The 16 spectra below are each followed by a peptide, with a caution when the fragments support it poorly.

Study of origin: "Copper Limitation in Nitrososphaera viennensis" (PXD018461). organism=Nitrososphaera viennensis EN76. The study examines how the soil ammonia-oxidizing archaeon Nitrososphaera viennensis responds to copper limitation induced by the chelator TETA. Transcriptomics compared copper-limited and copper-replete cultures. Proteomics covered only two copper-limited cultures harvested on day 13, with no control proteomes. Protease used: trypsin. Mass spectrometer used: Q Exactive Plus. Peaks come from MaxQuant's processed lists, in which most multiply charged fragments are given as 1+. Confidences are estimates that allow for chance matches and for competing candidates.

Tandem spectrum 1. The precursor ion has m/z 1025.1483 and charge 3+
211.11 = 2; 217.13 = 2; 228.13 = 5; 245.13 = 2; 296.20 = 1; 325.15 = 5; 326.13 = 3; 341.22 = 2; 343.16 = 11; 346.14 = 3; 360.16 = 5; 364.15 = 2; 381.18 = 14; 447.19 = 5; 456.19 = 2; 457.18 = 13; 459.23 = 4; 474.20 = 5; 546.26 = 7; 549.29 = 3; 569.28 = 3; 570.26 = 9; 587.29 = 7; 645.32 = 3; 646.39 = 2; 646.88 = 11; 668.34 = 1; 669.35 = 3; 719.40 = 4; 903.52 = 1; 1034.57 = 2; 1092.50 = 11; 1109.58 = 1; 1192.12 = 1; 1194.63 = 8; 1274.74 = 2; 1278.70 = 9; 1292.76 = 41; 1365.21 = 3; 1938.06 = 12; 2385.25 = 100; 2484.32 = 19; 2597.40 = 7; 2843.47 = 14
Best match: DTPSGDC[+57.0215]DVVSFELSGQPFMAISAGPLFK selected as M+1, probability 60% or something else, probability 40%
Ion assignments:
* 719.40 = y7
* 903.52 = y9
* 1034.57 = y10
* 1278.70 = y12

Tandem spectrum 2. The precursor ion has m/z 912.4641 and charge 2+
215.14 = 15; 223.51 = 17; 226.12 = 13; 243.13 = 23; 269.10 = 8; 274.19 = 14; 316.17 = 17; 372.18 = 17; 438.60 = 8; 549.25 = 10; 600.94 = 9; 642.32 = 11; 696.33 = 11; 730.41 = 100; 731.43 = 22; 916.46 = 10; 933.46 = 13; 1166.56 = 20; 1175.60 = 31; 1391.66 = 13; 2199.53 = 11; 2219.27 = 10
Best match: IEEYLTMNVPPFELK selected as M+1, probability 75% or something else, probability 25%
Ion assignments:
* 215.14 = a2
* 243.13 = b2
* 372.18 = b3
* 730.41 = y6
* 1175.60 = y10

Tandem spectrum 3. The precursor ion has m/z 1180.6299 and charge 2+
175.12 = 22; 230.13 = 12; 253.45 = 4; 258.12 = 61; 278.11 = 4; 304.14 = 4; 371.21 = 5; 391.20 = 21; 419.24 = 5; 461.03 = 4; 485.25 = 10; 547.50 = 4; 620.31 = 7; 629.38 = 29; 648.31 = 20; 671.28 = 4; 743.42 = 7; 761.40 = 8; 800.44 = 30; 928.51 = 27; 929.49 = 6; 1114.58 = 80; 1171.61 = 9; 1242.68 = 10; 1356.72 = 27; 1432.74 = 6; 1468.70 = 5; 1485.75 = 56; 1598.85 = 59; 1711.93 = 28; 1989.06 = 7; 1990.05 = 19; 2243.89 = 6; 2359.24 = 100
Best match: AWINYLIENKWQGNPLMLR selected as M+1, probability 99%
Ion assignments:
* 175.12 = y1
* 230.13 = a2
* 258.12 = b2
* 278.11 = int. NY
* 371.21 = b3
* 391.20 = int. INY
* 419.24 = y3
* 485.25 = b4
* 629.38 = y5
* 648.31 = b5
* 743.42 = y6
* 761.40 = b6
* 800.44 = y7
* 928.51 = y8
* 929.49 = y15-NH3²⁺
* 1114.58 = y9
* 1171.61 = prec-NH3²⁺
* 1242.68 = y10
* 1356.72 = y11
* 1485.75 = y12
* 1598.85 = y13
* 1711.93 = y14
* 1989.06 = y16
* 2359.24 = prec

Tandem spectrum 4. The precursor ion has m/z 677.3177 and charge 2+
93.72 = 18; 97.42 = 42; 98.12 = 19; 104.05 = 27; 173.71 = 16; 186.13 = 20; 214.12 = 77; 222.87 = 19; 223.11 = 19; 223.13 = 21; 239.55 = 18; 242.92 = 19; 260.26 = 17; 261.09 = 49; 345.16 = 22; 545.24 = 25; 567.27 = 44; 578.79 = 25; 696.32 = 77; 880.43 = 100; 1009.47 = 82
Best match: [+43.0058]-GIMEALEMNFR, probability 90%
Ion assignments:
* 104.05 = imm M
* 186.13 = a2
* 214.12 = b2
* 261.09 = int. ME
* 345.16 = b3
* 545.24 = b5
* 567.27 = y4
* 696.32 = y5
* 880.43 = y7
* 1009.47 = y8

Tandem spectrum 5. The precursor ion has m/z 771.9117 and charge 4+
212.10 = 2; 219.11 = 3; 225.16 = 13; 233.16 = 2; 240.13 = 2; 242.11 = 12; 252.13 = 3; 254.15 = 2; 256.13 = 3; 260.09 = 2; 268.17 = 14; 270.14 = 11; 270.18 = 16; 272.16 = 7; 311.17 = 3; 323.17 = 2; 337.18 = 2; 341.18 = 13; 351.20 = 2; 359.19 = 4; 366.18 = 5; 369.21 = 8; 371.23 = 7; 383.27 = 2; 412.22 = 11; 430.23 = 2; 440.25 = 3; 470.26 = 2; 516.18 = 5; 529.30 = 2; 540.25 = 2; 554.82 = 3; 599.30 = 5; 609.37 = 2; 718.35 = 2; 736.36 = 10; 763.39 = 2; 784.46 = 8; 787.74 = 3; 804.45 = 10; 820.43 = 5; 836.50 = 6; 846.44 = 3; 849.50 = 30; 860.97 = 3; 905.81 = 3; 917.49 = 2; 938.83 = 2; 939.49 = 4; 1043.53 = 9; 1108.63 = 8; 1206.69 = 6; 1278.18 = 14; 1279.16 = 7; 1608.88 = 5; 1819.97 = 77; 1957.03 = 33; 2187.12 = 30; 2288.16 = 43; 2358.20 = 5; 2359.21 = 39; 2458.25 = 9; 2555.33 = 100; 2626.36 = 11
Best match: VAVTSAPVATTEHPDAQFALLDYIELRR selected as M+1, probability 99%
Ion assignments:
* 219.11 = int. FA
* 254.15 = int. AVT-H2O
* 256.13 = int. SAP
* 268.17 = int. APV
* 270.18 = b3
* 272.16 = int. AVT
* 359.19 = int. AVTS
* 369.21 = int. PVAT
* 371.23 = b4
* 440.25 = b5-H2O
* 470.26 = y11³⁺
* 529.30 = b6
* 599.30 = int. PVATTE
* 763.39 = y19³⁺
* 804.45 = y13²⁺
* 849.50 = y6
* 938.83 = y25³⁺
* 1043.53 = y17²⁺
* 1278.18 = y22²⁺
* 1819.97 = y15
* 1957.03 = y16
* 2187.12 = y18
* 2288.16 = y19
* 2359.21 = y20
* 2458.25 = y21
* 2555.33 = y22
* 2626.36 = y23

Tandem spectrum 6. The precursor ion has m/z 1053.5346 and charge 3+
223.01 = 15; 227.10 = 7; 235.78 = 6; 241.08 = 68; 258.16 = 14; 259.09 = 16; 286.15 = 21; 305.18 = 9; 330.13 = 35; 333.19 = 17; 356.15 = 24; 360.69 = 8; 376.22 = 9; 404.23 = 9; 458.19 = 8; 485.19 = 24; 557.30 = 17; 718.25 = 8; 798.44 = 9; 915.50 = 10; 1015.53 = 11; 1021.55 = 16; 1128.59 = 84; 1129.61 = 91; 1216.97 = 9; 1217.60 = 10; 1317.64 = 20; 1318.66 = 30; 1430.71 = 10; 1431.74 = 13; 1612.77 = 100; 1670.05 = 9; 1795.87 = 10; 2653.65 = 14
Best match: WVVIDHHQIPEEEILTDDAGQVLNAWK selected as M+3, probability 90%
Ion assignments:
* 258.16 = a2
* 286.15 = b2
* 333.19 = y2
* 356.15 = int. PEE
* 404.23 = y3
* 485.19 = int. PEEE
* 915.50 = y8
* 1128.59 = b9
* 1317.64 = y12
* 1430.71 = y13
* 1612.77 = b13

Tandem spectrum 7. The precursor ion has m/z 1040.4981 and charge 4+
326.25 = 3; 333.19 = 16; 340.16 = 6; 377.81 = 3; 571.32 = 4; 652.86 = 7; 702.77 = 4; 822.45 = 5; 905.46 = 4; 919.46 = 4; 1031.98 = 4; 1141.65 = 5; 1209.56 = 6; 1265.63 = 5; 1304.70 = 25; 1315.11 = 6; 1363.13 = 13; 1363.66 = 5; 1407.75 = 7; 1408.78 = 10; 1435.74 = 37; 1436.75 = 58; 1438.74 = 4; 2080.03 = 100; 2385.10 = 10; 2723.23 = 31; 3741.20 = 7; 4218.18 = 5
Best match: AISKPRPDIYYMPNQYENDANFLAHYESTGPEIWK selected as M+1, probability 40% or AISKPRPDIYYMPNQYEN[+0.9840]DANFLAHYESTGPEIWK, probability 5% or AISKPRPDIYYMPN[+0.9840]QYENDANFLAHYESTGPEIWK, probability 5% or something else, probability 50%
The 1 Da shift has two readings: isotope or deamidation.
Ion assignments for the first candidate:
* 333.19 = y2
* 340.16 = int. PNQ
* 571.32 = b10²⁺
* 652.86 = b11²⁺
* 1141.65 = b10
* 1209.56 = y10
* 1304.70 = b11
* 1407.75 = a12
* 1435.74 = b12
* 1436.75 = b12 iso1
* 2723.23 = y23

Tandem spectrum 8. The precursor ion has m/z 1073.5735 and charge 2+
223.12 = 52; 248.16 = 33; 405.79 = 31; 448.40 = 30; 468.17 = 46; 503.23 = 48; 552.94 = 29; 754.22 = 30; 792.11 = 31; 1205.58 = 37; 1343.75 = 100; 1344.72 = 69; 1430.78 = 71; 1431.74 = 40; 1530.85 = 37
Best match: MNKELVSPTPNNFNVLVTK selected as M+1, probability 60% or something else, probability 40%
Ion assignments:
* 248.16 = y2
* 503.23 = b4
* 1343.75 = y12
* 1430.78 = y13

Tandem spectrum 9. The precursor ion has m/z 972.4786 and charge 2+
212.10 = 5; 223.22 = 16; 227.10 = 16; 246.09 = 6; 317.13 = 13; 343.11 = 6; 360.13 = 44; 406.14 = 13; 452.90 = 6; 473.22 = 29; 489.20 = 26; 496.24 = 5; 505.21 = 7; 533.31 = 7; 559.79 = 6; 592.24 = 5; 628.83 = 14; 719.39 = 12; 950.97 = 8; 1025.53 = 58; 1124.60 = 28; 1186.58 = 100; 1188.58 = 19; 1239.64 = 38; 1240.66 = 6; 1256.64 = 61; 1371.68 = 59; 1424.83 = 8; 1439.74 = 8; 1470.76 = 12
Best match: C[+39.9949]VYVSLDPLFSEEKFK, probability 40% or something else, probability 60%
Ion assignments:
* 406.14 = b3
* 505.21 = b4
* 533.31 = y4-H2O
* 592.24 = b5
* 1124.60 = y9
* 1239.64 = y10
* 1439.74 = y12

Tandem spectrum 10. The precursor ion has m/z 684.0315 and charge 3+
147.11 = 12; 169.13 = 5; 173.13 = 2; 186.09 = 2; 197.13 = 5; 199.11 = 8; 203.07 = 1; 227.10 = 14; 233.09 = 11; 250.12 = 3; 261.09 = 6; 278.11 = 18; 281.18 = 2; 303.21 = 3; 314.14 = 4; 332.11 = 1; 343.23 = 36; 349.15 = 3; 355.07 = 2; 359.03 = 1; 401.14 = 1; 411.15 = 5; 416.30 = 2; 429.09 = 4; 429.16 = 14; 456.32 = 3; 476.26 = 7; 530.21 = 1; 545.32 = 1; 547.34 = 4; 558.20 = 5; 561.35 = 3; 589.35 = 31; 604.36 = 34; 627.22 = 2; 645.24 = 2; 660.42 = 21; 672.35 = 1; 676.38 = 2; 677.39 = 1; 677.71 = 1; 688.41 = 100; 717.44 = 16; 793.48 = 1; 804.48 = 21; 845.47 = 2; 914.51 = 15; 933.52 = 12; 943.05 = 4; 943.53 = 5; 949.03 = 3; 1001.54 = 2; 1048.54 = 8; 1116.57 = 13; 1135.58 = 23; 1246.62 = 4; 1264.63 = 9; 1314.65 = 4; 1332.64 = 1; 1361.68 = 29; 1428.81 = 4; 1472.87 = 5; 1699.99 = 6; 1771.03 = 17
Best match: FRATLVPESDESLGMLRK selected as M+1, probability 99%
Ion assignments:
* 147.11 = y1
* 169.13 = int. VP-CO
* 197.13 = int. VP
* 199.11 = int. PE-CO
* 203.07 = int. SD
* 227.10 = int. PE
* 303.21 = y2
* 314.14 = int. PES
* 332.11 = int. ESD
* 416.30 = y3
* 429.16 = int. PESD
* 476.26 = b4
* 547.34 = y4
* 558.20 = int. PESDE
* 561.35 = a5
* 589.35 = b5
* 604.36 = y5
* 645.24 = int. PESDES
* 660.42 = a6
* 688.41 = b6
* 717.44 = y6
* 804.48 = y7
* 914.51 = b8
* 933.52 = y8
* 1001.54 = b9
* 1048.54 = y9
* 1116.57 = b10
* 1135.58 = y10
* 1246.62 = y11-H2O
* 1264.63 = y11
* 1332.64 = b12
* 1361.68 = y12

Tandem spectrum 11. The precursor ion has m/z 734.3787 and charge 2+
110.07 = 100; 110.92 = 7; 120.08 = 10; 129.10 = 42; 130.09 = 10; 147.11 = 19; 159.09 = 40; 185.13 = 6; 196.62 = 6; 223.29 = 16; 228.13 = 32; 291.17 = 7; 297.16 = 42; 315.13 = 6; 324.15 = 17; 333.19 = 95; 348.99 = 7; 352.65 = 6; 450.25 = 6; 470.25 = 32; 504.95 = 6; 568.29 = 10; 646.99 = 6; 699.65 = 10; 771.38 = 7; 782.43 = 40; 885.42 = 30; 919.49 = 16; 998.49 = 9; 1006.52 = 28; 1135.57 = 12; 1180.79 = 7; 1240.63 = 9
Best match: [+43.0058]-ALSFSHGAAIHWK, probability 85% or something else, probability 15%
Ion assignments:
* 110.07 = imm H
* 120.08 = imm F
* 129.10 = y1-H2O
* 130.09 = y1-NH3
* 147.11 = y1
* 159.09 = imm W
* 185.13 = int. AI
* 228.13 = b2
* 297.16 = b3-H2O
* 324.15 = int. HW
* 333.19 = y2
* 470.25 = y3
* 568.29 = b11²⁺
* 782.43 = y7
* 885.42 = b9
* 919.49 = y8
* 998.49 = b10
* 1006.52 = y9
* 1135.57 = b11
* 1240.63 = y11

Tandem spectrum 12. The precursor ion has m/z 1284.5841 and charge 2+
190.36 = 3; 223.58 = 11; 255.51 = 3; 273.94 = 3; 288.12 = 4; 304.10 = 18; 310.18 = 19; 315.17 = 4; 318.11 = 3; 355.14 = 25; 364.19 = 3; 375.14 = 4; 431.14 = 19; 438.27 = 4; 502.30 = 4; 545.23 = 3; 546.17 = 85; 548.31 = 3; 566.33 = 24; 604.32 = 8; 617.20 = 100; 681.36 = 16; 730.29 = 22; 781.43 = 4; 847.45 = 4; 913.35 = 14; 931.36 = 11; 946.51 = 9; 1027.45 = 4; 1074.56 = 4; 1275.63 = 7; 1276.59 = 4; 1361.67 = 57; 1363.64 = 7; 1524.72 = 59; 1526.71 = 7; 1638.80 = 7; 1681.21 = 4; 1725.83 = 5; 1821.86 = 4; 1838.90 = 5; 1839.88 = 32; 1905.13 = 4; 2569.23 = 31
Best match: C[+39.9949]VGMDALNSLYSTTYEVDQKYK, probability 70% or something else, probability 30%
Ion assignments:
* 304.10 = int. GMD
* 310.18 = y2
* 318.11 = int. MDA
* 364.19 = int. SLY
* 375.14 = int. GMDA
* 431.14 = b4
* 438.27 = y3
* 546.17 = b5
* 566.33 = y4
* 617.20 = b6
* 681.36 = y5
* 730.29 = b7
* 913.35 = b9-H2O
* 931.36 = b9
* 1361.67 = y11
* 1524.72 = y12
* 1821.86 = y15-NH3
* 1838.90 = y15

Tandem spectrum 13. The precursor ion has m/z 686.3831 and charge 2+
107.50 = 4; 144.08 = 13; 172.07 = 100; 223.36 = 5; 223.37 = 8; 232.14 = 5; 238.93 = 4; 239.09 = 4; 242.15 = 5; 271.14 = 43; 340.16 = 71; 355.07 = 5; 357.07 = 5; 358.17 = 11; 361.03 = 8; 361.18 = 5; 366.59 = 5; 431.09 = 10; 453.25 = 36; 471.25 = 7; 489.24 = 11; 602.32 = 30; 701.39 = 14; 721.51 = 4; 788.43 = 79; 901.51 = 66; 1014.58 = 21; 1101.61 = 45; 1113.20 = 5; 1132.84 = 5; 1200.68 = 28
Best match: [+43.0058]-QVSLLSVLQEGR, probability 90%
Ion assignments:
* 144.08 = a1
* 172.07 = b1
* 232.14 = y2
* 242.15 = int. LQ
* 271.14 = b2
* 340.16 = b3-H2O
* 358.17 = b3
* 361.18 = y3
* 453.25 = b4-H2O
* 471.25 = b4
* 489.24 = y4
* 602.32 = y5
* 701.39 = y6
* 788.43 = y7
* 901.51 = y8
* 1014.58 = y9
* 1101.61 = y10
* 1200.68 = y11

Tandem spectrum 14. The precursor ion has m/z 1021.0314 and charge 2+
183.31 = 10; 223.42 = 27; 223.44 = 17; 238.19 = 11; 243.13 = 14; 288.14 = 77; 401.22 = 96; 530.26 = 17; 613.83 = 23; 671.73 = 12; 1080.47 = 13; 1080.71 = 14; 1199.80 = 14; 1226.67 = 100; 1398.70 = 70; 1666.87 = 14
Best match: [+43.0058]-MLLEIGDPANVEKWVAGR, probability 35% or something else, probability 65%
Ion assignments:
* 243.13 = int. LE
* 288.14 = b2
* 401.22 = b3
* 530.26 = b4
* 613.83 = y11²⁺
* 1226.67 = y11
* 1398.70 = y13

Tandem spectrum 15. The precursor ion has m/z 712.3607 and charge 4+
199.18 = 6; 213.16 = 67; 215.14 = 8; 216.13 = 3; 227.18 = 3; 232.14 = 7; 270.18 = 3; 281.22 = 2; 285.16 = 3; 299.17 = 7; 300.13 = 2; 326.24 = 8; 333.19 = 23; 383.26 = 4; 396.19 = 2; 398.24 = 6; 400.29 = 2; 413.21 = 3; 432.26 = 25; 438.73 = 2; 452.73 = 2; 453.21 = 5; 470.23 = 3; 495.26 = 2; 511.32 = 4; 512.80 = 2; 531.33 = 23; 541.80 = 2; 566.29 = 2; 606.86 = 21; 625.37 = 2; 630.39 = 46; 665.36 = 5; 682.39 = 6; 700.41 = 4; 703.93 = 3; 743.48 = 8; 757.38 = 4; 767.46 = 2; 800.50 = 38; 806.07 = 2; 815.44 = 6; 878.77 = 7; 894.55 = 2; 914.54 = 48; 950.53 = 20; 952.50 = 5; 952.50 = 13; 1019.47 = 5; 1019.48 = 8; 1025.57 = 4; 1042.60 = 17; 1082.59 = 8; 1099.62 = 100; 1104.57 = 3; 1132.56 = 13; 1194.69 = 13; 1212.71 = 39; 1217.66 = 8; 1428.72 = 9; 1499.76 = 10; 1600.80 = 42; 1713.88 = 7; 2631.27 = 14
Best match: IDDREKFDLITAFDTIHDQARPTK selected as M+1, probability 90%
Ion assignments:
* 452.73 = b7²⁺
* 700.41 = y6
* 757.38 = b6
* 815.44 = y7
* 952.50 = y8
* 1019.48 = b8
* 1104.57 = a9
* 1132.56 = b9
* 1428.72 = y12
* 1499.76 = y13
* 1600.80 = y14
* 1713.88 = y15

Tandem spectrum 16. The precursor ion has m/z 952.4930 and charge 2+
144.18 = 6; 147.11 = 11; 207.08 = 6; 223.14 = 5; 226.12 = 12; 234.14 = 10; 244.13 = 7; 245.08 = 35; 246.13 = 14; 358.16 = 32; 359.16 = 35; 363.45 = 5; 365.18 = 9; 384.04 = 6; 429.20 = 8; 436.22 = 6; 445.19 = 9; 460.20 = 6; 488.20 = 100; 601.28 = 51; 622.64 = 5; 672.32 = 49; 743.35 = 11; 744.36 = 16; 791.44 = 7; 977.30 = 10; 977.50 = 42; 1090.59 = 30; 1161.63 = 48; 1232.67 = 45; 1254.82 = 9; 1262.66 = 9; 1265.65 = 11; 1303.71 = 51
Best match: [+43.0058]-SIDELAAAIADNKIAMSK, probability 90%
Ion assignments:
* 147.11 = y1
* 226.12 = b2-H2O
* 234.14 = y2
* 244.13 = b2
* 245.08 = int. DE
* 358.16 = int. IDE
* 359.16 = b3
* 365.18 = y3
* 429.20 = int. DELA
* 436.22 = y4
* 460.20 = a4
* 488.20 = b4
* 601.28 = b5
* 672.32 = b6
* 743.35 = b7
* 791.44 = y7
* 977.50 = y9
* 1090.59 = y10
* 1161.63 = y11
* 1232.67 = y12
* 1303.71 = y13